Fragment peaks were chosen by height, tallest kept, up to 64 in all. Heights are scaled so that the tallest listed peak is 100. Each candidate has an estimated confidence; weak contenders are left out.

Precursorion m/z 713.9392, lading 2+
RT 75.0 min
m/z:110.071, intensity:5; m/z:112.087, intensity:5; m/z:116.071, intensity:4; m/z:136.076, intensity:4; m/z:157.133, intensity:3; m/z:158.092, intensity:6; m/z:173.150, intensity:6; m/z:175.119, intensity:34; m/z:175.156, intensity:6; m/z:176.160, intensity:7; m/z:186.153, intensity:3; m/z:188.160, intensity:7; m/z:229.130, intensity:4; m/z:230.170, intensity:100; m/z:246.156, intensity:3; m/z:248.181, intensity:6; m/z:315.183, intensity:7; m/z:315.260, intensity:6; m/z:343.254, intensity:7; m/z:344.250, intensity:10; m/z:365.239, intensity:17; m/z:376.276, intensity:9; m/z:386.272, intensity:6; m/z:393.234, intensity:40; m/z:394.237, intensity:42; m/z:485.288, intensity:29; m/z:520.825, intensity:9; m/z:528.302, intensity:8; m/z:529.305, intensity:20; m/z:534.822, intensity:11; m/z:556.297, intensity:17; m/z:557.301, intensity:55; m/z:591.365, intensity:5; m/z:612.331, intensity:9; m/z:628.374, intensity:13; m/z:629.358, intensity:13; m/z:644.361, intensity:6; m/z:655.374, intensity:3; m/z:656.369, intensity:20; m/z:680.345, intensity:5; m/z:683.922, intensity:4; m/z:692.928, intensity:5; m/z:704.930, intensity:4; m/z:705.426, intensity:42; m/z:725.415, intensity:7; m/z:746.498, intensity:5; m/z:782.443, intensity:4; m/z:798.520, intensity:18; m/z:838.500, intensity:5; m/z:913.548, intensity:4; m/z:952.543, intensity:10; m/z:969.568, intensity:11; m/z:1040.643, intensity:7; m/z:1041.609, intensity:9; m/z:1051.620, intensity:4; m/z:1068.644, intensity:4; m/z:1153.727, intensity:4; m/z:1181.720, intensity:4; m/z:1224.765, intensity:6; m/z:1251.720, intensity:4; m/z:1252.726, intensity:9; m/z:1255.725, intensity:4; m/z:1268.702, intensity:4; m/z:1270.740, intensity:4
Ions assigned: {"tag ion": 230.170, "prec-NH3^2+": 705.426, "y1": 175.119, "b6^2+": 485.288, "y7": 798.520, "b3": 629.358, "b6": 969.568, "b7^2+": 534.822, "b6-NH3": 952.543, "b3-NH3": 612.331, "y9": 1041.609, "b4-NH3": 725.415, "a7": 1040.643, "y1-NH3": 158.092, "b1": 386.272, "b5-NH3": 838.500, "b8^2+": 591.365, "imm R-NH3": 112.087, "y2-NH3": 229.130, "y8": 913.548, "b7": 1068.644, "a8": 1153.727, "b7-NH3": 1051.620, "b8": 1181.720, "prec-H2O^2+": 704.930, "y2": 246.156}
Likeliest peptide: [+229.1629]-RQDLLNVLAR 0.99
PTMs: a TMT 6/10/11-plex tag on the N-terminus | Molecular formula: C59[13C]4H112N19[15N]O17 | Mass error: +1.4 ppm | Explained intensity: 48% | Backbone bonds with an ion: 7 of 9 | Protein's organism: Homo sapiens | Residues whose order the peaks leave open: L4-N6

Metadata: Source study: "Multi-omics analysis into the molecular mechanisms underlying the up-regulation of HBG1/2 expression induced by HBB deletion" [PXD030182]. Organism(s): Homo sapiens. Cleaved with trypsin. The peptide ions were fragmented by HCD; the mass spectrometer was LTQ Orbitrap.